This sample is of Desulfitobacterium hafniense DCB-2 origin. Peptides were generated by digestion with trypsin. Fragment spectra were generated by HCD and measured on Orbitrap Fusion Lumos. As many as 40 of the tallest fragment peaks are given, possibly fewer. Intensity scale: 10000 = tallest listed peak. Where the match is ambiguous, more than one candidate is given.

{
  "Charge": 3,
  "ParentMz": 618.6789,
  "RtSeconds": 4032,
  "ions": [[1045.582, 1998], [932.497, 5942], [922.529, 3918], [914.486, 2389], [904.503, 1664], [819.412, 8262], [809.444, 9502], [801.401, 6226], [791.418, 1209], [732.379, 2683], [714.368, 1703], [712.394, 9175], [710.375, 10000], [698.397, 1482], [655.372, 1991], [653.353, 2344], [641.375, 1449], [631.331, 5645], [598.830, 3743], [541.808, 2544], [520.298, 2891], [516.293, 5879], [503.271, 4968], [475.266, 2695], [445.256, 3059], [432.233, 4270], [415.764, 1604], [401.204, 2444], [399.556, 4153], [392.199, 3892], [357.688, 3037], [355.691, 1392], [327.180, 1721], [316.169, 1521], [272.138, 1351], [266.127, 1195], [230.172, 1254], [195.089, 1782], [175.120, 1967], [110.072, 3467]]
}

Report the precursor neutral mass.
1853.015 Da, obtained as 3 × (m/z − 1.00728).

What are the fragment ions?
{"y(1) +R": 175.120, "y(4) +GVN": 445.256, "y(5) +A": 516.293, "y(6) +H": 653.353, "y(6)++": 327.180, "y(7) +G": 710.375, "y(7)++": 355.691, "y(8) +V": 809.444, "y(9) +I": 922.529, "b(2) +[TMT6plex]-SD": 432.233, "b(3) +A": 503.271, "b(4) +Q": 631.331, "b(5) +T": 732.379, "b(6) +S": 819.412, "b(7) +L": 932.497, "b(8) +I": 1045.582, "y(2)-NH3": 272.138, "b(5)-H2O": 714.368, "b(6)-H2O": 801.401, "b(7)-H2O": 914.486, "a(6)": 791.418, "a(7)": 904.503, "int GH": 195.089, "int GHA": 266.127, "immonium H": 110.072, "whole tag": 230.172}

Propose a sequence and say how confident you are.
[TMT6plex]-SDAQTSLIVGHAGVNR
Conf.: 0.99